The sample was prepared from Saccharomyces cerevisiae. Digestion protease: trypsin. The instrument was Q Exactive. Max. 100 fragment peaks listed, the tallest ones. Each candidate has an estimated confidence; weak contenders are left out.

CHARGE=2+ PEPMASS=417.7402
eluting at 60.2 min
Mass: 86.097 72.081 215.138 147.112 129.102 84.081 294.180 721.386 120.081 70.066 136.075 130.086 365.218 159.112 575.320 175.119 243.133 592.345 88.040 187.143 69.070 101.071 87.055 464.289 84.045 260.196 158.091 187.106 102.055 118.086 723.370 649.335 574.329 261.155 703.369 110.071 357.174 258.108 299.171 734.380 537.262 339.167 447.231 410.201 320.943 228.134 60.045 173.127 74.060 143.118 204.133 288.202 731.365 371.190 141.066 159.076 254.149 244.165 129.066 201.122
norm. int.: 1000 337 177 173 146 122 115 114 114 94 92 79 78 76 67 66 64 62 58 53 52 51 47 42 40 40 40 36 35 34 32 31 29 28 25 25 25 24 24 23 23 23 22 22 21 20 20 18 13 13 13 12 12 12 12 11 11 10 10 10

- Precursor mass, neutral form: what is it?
  833.466 Da, i.e. (m/z − 1.00728) × 2.

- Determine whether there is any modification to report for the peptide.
  Modifications to report: none.

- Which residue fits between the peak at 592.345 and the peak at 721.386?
  Here the gap is 129.041, a match for glutamate (E) with its residue mass of 129.043.

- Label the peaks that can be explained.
  147.112 y1; 294.180 y2; 365.218 y3; 464.289 y4; 592.345 y5; 721.386 y6; 243.133 b2; 371.190 b3; 129.102 y1-H2O; 130.086 y1-NH3; 575.320 y5-NH3; 703.369 y6-H2O; 215.138 a2; 228.134 int(QV); 258.108 int(EQ); 299.171 int(QVA); 339.167 int(EQV-H2O); 357.174 int(EQV); 72.081 immonium V; 84.045 immonium E-H2O; 84.081 immonium K-NH3; 86.097 immonium L/I; 101.071 immonium Q; 102.055 immonium E; 120.081 immonium F

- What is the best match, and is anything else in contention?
  IEQVAFK
Reliability: 99%
Other possibilities: -

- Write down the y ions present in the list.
  y1, y2, y3, y4, y5 and y6.

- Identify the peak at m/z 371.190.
  The ion at m/z 371.190 is b3, corresponding to the first 3 residues (IEQ), charge 1+.

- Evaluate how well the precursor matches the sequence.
  theoretical_mz=417.7396; error=+1.4 ppm.

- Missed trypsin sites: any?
  No.